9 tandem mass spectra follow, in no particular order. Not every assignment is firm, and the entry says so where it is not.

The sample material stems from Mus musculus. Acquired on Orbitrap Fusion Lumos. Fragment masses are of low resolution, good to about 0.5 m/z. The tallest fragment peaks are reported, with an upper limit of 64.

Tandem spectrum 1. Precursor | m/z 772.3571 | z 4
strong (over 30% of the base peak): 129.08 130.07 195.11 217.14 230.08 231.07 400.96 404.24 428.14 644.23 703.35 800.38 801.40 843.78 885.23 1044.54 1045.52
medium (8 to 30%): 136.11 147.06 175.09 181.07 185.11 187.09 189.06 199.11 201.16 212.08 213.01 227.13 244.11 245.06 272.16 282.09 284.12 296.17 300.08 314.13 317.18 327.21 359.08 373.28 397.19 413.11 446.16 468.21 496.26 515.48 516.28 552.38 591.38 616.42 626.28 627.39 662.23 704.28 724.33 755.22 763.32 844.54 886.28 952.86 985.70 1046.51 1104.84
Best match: none found

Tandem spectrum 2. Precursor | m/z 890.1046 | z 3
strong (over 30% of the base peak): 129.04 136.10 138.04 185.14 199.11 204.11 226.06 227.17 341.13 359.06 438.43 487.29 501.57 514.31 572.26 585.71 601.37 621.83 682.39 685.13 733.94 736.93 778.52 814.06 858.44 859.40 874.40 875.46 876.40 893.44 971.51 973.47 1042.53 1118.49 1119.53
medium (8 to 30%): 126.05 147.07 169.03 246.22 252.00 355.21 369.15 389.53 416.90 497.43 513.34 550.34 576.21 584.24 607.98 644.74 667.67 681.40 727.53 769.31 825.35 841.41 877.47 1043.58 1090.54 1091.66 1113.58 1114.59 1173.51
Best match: unknown

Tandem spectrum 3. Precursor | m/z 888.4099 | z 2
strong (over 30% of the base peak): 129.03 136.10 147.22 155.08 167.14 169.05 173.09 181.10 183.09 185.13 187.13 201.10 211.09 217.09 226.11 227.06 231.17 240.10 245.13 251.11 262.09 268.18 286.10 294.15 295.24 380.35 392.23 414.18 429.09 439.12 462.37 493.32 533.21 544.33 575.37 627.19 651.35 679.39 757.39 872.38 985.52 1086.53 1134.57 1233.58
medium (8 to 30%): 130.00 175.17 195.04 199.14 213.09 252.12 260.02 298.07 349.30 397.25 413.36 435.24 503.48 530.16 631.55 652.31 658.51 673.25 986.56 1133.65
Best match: LSPFFTLDLS[Phospho]PTDDK
Confidence: confident
Formula: C78H119N16O29P
Protein match: Rho GTPase-activating protein 32 (Arhgap32, Q811P8)
Peak assignments: 147.22 (y1) | 262.09 (y2) | 575.37 (y5) | 201.10 (b2) | 298.07 (b3) | 129.03 (y1-18) | 757.39 (y7-98) | 872.38 (y8-98) | 985.52 (y9-98) | 1086.53 (y10-98) | 1233.58 (y11-98) | 183.09 (b2-18) | 173.09 (a2)

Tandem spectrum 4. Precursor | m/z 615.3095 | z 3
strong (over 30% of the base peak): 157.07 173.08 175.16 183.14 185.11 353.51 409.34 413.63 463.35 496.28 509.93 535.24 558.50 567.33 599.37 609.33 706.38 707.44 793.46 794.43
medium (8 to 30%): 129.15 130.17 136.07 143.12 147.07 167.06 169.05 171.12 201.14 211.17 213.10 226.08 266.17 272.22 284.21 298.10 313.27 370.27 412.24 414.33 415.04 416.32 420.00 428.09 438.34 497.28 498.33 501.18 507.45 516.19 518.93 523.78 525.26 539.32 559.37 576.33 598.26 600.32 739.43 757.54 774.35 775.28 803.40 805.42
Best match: SPQVLYS[Phospho]PVSPLSPHR
Confidence: likely
Close rivals: SPQVLYSPVS[Phospho]PLSPHR (unlikely)
Same sequence; the site is what is uncertain.
Protein match: Protein bassoon (Bsn, O88737)
Peak assignments (best match): 175.16 (y1) | 409.34 (y3) | 496.28 (y4) | 609.33 (y5) | 706.38 (y6) | 793.46 (y7) | 185.11 (b2) | 412.24 (b4) | 525.26 (b5) | 167.06 (b2-18) | 157.07 (a2) | 136.07 (immonium Y) | 707.44 (y6 M+1) | 794.43 (y7 M+1)

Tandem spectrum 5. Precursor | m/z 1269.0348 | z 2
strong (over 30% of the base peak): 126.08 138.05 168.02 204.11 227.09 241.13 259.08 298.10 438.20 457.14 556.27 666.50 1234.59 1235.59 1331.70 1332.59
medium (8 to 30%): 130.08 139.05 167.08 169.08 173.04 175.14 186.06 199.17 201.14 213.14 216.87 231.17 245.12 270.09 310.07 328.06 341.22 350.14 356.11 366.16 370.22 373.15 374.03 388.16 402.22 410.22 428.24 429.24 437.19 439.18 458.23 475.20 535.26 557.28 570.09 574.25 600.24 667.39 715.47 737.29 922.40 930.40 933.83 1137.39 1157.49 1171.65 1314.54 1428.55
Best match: [Acetyl]-SEDTVPEAAS[Phospho]PPPSQGQHYFDR
Confidence: confident
Formula: C106H154N29O42P
Protein match: Beta-adducin (Add2, Q9QYB8)
Peak assignments: 175.14 (y1) | 437.19 (y3) | 600.24 (y4) | 737.29 (y5) | 922.40 (y7) | 1137.39 (y9) | 1234.59 (y10) | 1331.70 (y11) | 666.50 (y11^2) | 1428.55 (y12) | 130.08 (b1) | 259.08 (b2) | 374.03 (b3) | 475.20 (b4) | 574.25 (b5) | 241.13 (b2-18) | 356.11 (b3-18) | 457.14 (b4-18) | 556.27 (b5-18) | 231.17 (a2) | 933.83 (y16^2 or y17-98^2) | 458.23 (b4-18 M+1) | 1235.59 (y10 M+1) | 1332.59 (y11 M+1)

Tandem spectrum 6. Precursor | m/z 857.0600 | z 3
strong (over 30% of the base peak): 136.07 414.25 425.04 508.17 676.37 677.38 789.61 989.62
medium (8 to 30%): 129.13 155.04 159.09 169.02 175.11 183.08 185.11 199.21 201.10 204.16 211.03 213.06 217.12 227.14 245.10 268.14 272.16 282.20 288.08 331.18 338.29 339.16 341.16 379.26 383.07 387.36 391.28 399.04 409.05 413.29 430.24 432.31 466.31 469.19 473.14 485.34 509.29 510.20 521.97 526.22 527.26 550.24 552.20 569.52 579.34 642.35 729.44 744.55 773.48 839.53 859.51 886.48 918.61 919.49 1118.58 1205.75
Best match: no peptide assigned

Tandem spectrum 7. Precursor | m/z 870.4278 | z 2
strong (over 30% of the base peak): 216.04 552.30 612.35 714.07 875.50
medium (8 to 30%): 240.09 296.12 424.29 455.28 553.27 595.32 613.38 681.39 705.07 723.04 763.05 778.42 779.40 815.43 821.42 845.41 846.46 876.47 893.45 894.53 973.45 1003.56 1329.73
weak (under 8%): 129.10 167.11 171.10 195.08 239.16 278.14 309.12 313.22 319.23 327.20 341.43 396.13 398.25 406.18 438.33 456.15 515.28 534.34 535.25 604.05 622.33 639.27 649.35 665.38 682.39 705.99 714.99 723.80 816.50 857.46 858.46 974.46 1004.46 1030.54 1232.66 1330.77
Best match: TNPPTQKPPS[Phospho]PPVSGR
Confidence: confident
Formula: C72H119N22O26P
Protein match: Abl interactor 1 (Abi1, Q8CBW3)
Peak assignments: 319.23 (y3) | 515.28 (y5) | 612.35 (y6) | 779.40 (y7) | 973.45 (y9) | 763.05 (y14^2) | 216.04 (b2) | 313.22 (b3) | 639.27 (b6) | 595.32 (y6-17) | 681.39 (y7-98) | 778.42 (y8-98) | 875.50 (y9-98) | 438.33 (y9-98^2) | 1003.56 (y10-98) | 1232.66 (y12-98) | 1329.73 (y13-98) | 665.38 (y13-98^2) | 714.07 (y14-98^2) | 296.12 (b3-17) | 622.33 (b6-17) | 1030.54 (b10-98) | 821.42 (p-98^2) | 613.38 (y6 M+1) | 682.39 (y7-98 M+1) | 974.46 (y9 M+1) | 1004.46 (y10-98 M+1)

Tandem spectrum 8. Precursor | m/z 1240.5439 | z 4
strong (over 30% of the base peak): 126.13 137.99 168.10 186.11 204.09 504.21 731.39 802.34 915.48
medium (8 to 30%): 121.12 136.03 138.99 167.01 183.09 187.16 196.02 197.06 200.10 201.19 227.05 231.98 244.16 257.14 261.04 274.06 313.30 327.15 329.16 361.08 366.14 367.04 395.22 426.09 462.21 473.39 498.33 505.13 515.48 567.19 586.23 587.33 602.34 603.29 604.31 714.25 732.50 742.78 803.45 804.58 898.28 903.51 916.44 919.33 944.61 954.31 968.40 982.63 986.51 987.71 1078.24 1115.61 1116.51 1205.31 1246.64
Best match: no confident match

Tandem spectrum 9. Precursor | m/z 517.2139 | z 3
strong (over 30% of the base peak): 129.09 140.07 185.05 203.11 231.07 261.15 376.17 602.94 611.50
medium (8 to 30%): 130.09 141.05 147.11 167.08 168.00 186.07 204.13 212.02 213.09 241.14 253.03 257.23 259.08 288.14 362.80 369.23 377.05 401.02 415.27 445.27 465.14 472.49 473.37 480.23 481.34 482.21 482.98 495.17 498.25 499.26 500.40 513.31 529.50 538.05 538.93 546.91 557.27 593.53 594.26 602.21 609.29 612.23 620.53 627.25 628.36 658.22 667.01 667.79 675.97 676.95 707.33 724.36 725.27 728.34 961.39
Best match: TEEERT[Phospho]PNHDGGK
Confidence: confident
Formula: C58H93N20O28P
Protein match: Neural cell adhesion molecule 1 (Ncam1, P13595)
Peak assignments: 147.11 (y1) | 204.13 (y2) | 261.15 (y3) | 376.17 (y4) | 513.31 (y5) | 257.23 (y5^2) | 724.36 (y7) | 362.80 (y7^2) | 231.07 (b2) | 129.09 (y1-18) | 707.33 (y7-17) | 482.21 (y9-98^2) | 546.91 (y10-98^2) | 611.50 (y11-98^2) | 675.97 (y12-98^2) | 213.09 (b2-18) | 728.34 (b6-98) | 538.93 (b9-98^2) | 203.11 (a2) | 627.25 (y6 or b5-18) | 377.05 (y4 M+1)